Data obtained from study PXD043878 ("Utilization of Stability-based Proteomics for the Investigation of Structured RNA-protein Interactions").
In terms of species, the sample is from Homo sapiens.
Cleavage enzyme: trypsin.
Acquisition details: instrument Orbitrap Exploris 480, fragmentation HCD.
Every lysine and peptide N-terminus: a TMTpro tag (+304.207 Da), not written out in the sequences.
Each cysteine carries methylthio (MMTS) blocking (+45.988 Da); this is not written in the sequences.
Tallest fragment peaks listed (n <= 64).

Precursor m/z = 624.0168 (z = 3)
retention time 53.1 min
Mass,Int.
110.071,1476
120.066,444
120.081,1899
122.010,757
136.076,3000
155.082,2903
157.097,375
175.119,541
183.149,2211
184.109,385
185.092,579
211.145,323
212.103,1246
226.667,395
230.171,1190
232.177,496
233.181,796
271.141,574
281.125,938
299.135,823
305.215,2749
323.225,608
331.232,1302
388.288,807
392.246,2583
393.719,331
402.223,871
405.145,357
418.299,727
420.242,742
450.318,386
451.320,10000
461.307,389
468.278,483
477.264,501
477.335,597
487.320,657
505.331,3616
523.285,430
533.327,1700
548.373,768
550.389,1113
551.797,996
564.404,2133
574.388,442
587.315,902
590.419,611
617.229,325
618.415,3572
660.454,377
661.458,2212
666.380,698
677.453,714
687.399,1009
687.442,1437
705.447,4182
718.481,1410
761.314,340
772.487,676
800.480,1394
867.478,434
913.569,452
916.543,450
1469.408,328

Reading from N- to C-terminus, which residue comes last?
Lysine, K.

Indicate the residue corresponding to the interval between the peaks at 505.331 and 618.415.
Delta = 113.084; match: leucine or isoleucine (L/I) (residue mass 113.084).

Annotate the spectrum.
451.320 [y1], 564.404 [y2], 661.458 [y3], 331.232 [y3(2+)], 718.481 [y4], 867.478 [y5], 392.246 [b1], 505.331 [b2], 618.415 [b3], 705.447 [b4], 916.543 [b7], 487.320 [b2-18], 687.442 [b4-18], 477.335 [a2], 590.419 [a3], 677.453 [a4], 155.082 [int. PG], 157.097 [int. SP-28], 183.149 [int. PI-28], 185.092 [int. SP], 211.145 [int. PI], 212.103 [int. PGG], 299.135 [int. SPGG], 305.215 [whole tag]

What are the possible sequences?
SILSPGGSCGPIK - firm

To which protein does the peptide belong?
General transcription factor II-I (GTF2I, P78347), residues 207 to 219.

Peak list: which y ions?
y1, y2, y3, y4 and y5.